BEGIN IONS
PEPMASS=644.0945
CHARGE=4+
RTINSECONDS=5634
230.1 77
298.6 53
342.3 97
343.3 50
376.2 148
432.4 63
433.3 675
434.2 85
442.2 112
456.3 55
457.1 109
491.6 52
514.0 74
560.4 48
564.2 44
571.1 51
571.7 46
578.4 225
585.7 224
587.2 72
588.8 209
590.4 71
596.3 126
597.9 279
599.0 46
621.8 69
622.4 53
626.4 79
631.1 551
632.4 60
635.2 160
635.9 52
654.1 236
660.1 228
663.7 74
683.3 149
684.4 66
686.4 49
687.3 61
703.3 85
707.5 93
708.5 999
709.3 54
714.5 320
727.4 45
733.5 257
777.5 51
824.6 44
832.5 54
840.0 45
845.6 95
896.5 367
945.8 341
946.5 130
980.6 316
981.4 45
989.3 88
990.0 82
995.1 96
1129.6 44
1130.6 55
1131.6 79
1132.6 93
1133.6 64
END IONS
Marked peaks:
376.2 y1 +K(tmt)
433.3 y2 +G
596.3 y3 +Y
298.6 y3^2
683.3 y4 +S
342.3 y4^2
687.3 y11^2
824.6 y13^2 +C(cam)N
707.5 b12^2
840.0 b15^2 +AHG
896.5 b16^2 +I
945.8 b17^2 +V
989.3 b18^2 +S
578.4 y3-H2O
980.6 b18-H2O^2
434.2 y2 iso1
684.4 y4 iso1
Top hit: (tmt)-GDSGGPLLC(cam)NNVAHGIVSYGK(tmt) (confidence 90%)
Mods: a TMT 6/10/11-plex tag on the N-terminus, carbamidomethylation on C9 and a TMT 6/10/11-plex tag on K21
Molecular formula: C106[13C]8H183N29[15N]2O34S
Monoisotopic mass: 2572.3474 Da
Bonds covered: 9 of 20
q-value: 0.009
Measured neutral mass: 2572.349 Da
Order not fixed by the main ion series: G1-L8, C9-N10, N11-V12, A13-G15

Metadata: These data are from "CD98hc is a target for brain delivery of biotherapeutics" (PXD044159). This one is from Homo sapiens. The digesting enzyme was trypsin. How were the spectra acquired? On Orbitrap Fusion, using CID. The fragment scans are low resolution (about ±0.5 m/z).